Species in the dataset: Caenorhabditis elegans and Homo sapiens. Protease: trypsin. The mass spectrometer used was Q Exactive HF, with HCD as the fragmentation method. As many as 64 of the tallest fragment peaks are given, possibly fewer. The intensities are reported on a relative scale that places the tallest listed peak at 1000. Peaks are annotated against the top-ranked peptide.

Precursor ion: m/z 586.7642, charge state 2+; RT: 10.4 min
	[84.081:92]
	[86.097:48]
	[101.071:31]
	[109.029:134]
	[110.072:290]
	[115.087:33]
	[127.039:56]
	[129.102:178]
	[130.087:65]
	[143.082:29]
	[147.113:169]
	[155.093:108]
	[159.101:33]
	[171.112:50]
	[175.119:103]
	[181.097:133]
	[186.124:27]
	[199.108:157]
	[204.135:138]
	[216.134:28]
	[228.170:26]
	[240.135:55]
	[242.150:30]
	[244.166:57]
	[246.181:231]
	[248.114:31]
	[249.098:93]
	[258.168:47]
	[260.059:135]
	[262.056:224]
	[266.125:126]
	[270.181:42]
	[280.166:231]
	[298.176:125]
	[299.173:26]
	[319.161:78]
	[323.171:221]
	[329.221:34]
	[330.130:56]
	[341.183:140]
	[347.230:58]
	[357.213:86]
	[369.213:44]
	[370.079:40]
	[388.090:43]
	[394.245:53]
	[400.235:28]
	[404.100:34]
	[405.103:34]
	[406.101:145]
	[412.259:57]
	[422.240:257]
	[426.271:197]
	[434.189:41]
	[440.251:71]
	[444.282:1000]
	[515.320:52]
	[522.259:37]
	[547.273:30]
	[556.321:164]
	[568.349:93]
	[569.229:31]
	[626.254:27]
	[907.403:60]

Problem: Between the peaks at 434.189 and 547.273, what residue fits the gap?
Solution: Observed 113.084, residue mass 113.084, matched to leucine or isoleucine (L/I).

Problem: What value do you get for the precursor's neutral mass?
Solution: By the relation M = (m/z − 1.00728) × 2, M is 1171.514 Da.

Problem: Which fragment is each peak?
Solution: 110.07 [imm H], 129.10 [y1-H2O], 147.11 [y1], 204.14 [y2], 266.13 [b2], 249.10 [b2-NH3], 84.08 [imm K-NH3], 319.16 [y3], 130.09 [y1-NH3], 907.40 [y9], 86.10 [imm L/I], 434.19 [y4], 101.07 [imm Q], 248.11 [b2-H2O], 547.27 [y5], 186.12 [y2-H2O], 626.25 [b6]

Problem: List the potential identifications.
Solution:
  HQTSGDLDDGK (99%)

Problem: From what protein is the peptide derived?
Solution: VWFA domain-containing protein (vwa-8, Q19346, Caenorhabditis elegans), residues 1572 to 1582.

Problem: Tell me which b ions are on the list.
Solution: b2 and b6.